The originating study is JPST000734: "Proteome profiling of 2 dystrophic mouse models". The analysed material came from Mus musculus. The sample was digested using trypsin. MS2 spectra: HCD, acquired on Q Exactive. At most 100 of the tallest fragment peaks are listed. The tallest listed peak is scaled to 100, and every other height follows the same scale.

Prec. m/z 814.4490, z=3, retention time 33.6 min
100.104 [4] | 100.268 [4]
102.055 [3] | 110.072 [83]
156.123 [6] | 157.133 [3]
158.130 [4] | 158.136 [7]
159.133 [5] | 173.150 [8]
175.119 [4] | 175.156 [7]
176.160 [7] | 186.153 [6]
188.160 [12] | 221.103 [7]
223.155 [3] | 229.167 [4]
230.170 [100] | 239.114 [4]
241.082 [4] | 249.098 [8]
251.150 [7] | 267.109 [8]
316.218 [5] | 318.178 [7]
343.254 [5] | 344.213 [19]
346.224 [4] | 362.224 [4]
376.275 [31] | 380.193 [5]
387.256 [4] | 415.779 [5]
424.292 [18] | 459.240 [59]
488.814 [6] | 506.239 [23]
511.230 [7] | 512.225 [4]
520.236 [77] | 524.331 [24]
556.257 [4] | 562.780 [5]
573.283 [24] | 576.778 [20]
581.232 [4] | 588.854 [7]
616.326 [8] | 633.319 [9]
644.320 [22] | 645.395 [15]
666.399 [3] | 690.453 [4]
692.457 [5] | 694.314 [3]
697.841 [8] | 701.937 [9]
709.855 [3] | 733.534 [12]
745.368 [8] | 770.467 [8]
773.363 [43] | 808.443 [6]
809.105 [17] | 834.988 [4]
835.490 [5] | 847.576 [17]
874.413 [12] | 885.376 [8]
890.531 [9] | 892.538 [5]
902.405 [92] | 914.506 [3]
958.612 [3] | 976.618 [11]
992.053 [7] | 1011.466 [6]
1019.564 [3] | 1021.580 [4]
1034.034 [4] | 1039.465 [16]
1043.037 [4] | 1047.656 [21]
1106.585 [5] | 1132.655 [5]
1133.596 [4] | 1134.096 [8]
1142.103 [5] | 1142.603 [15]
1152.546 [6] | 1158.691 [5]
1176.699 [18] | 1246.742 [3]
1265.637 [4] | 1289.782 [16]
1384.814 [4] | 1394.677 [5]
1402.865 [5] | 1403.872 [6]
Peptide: [TMT6plex]-NDNAEEHLLEAENK[TMT6plex]K[TMT6plex]
Assignment confidence: high, 99%
Other possibilities: none in contention
Modified residues: a TMT 6/10/11-plex tag on the N-terminus, a TMT 6/10/11-plex tag on K14 and a TMT 6/10/11-plex tag on K15; Calculated monoisotopic mass: 2440.3167 Da; Error: +3.5 ppm; Matched intensity: 78%; Backbone bonds with an ion: 14 of 14; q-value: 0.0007; Protein match: B-cell receptor-associated protein 29 (Bcap29, Q61334); Residues: 164-178; Species: Mus musculus; Residues whose order the peaks leave open: none
Fragment ions: 102.055 (immonium E), 110.072 (immonium H), 223.155 (internal HL-CO), 230.170 (intact tag), 239.114 (internal EH-CO), 249.098 (internal EH-H2O), 251.150 (internal HL), 267.109 (internal EH), 316.218 (a1), 344.213 (b1), 376.275 (y1), 380.193 (internal EHL), 415.779 (y3-NH3²⁺), 424.292 (y3²⁺), 459.240 (b2), 488.814 (y4²⁺), 511.230 (b7-H2O²⁺), 520.236 (b7²⁺), 524.331 (y5²⁺), 556.257 (b3-NH3), 573.283 (b3), 576.778 (b8²⁺), 588.854 (y6²⁺), 616.326 (a4), 633.319 (b9²⁺), 644.320 (b4), 645.395 (y7²⁺), 697.841 (b10²⁺), 701.937 (y8²⁺), 733.534 (y2), 745.368 (a5), 770.467 (y9²⁺), 773.363 (b5), 808.443 (prec-H2O³⁺), 834.988 (y10²⁺), 835.490 (y10²⁺+i), 847.576 (y3), 874.413 (a6), 885.376 (b6-NH3), 902.405 (b6), 958.612 (y4-H2O), 976.618 (y4), 992.053 (y13²⁺), 1011.466 (a7), 1039.465 (b7), 1047.656 (y5), 1152.546 (b8), 1158.691 (y6-H2O), 1176.699 (y6), 1265.637 (b9), 1289.782 (y7), 1394.677 (b10), 1402.865 (y8), 1403.872 (y8+i)